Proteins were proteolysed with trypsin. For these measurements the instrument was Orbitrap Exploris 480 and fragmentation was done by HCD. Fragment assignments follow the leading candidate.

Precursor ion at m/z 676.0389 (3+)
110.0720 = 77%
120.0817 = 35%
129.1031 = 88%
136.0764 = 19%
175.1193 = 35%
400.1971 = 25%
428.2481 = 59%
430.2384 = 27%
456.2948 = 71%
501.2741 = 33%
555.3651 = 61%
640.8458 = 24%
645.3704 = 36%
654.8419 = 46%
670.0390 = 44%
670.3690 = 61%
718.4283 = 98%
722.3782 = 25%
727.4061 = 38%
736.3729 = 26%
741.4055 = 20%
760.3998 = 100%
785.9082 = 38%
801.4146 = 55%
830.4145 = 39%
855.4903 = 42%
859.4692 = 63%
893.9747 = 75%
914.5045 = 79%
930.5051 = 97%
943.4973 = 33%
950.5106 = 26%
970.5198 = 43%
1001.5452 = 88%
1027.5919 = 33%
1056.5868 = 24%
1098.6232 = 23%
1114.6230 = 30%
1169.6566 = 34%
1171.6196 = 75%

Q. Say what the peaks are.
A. {"y(1)": 175.1193, "y(4)": 456.2948, "y(5)": 555.3651, "y(6)": 718.4283, "y(7)": 855.4903, "y(7)++": 428.2481, "y(8)": 970.5198, "b(3)": 400.1971, "b(7)": 830.4145, "b(8)": 943.4973, "b(9)": 1056.5868, "b(10)": 1171.6196, "b(11)++": 654.8419, "b(12)++": 736.3729, "b(13)++": 785.9082, "prec-H2O+++": 670.0390, "prec-NH3+++": 670.3690, "H immonium": 110.0720, "Y immonium": 136.0764}

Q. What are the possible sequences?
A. RQDYLPGLLDHYVPIAR
Probability correct: 0.99
Further peaks fit a co-eluting peptide: KIGFEPELLAAVDEVNKR, 3+, precursor 676.71. Ions: y(5) 645.3704, y(6) 760.3998, b(7) 801.4146, y(7) 859.4692, b(8) 914.5045, y(8) 930.5051, y(9) 1001.5452, b(9) 1027.5919, b(10) 1098.6232, y(10) 1114.6230, b(11) 1169.6566